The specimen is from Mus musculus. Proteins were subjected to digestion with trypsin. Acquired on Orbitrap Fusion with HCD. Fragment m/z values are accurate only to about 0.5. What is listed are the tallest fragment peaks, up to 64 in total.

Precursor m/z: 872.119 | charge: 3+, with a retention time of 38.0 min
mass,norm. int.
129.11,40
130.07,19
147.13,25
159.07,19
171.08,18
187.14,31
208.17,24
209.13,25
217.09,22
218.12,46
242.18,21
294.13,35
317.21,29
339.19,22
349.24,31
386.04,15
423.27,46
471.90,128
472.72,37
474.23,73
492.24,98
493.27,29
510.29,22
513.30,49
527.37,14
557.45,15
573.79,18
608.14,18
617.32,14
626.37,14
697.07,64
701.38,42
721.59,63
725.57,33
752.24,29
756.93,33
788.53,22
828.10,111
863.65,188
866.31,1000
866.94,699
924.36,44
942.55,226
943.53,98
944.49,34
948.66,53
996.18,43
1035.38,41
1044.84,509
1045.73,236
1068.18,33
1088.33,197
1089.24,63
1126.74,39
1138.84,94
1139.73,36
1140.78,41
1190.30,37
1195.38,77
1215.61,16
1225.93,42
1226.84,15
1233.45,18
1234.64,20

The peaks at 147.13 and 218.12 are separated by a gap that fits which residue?
The observed gap, 70.99, agrees with the residue mass of alanine (A), 71.04.

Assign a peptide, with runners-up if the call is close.
  QPLTSPGSVSSSRDSSVPGSPSSIVAK (prob. 0.99)

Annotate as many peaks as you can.
* 129.11 = y1-18
* 147.13 = y1
* 208.17 = b2-18
* 209.13 = b2-17
* 218.12 = y2
* 317.21 = y3
* 339.19 = b3
* 471.90 = y10^2+
* 510.29 = b5-17
* 701.38 = y7
* 788.53 = y8
* 828.10 = b17-18^2+
* 866.31 = p-18^3+
* 942.55 = y10
* 943.53 = y10 isotope
* 996.18 = y21^2+
* 1044.84 = y22^2+
* 1088.33 = y23^2+
* 1138.84 = y24^2+
* 1195.38 = y25^2+
* 1215.61 = y13

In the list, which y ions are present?
y1, y2, y3, y7, y8, y10, y13, y21, y22, y23, y24 and y25.

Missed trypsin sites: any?
The enzyme failed to cut after R13, giving a count of 1.